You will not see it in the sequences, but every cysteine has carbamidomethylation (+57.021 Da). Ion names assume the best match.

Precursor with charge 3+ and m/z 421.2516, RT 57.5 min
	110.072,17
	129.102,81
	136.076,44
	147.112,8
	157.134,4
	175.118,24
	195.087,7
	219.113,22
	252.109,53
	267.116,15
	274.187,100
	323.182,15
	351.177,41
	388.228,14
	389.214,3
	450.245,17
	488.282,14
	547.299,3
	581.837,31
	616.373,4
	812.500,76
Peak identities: 175.118 [y1 +R], 274.187 [y2 +V], 389.214 [y3 +D], 488.282 [y4 +V], 616.373 [y5 +K], 812.500 [y7 +PV], 581.837 [y11++], 388.228 [y11+++], 351.177 [b4], 450.245 [b5 +V], 547.299 [b6 +P], 129.102 [a2], 323.182 [a4], 195.087 [int GH], 252.109 [int GGH], 110.072 [immonium H]
ID: VGGHVPVKVDVR (confidence 0.99)
Formula: C56H96N18O15; Monoisotopic mass: 1260.7303 Da; Mass error: +2.1 ppm; Bonds covered: 9 of 11; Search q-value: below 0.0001; Measured neutral mass: 1260.733 Da; Order not fixed by the main ion series: G2-H4

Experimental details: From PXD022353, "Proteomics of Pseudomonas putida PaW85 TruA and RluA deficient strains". This one is from Pseudomonas putida KT2440. The sample: strain: PaW85 (KT2440 isogenic); material: whole cells; genotype: rluA deletion; medium: M9 glucose + casamino acids; time: mid-log phase. The sample was digested using trypsin. The peptides were measured on LTQ Orbitrap XL.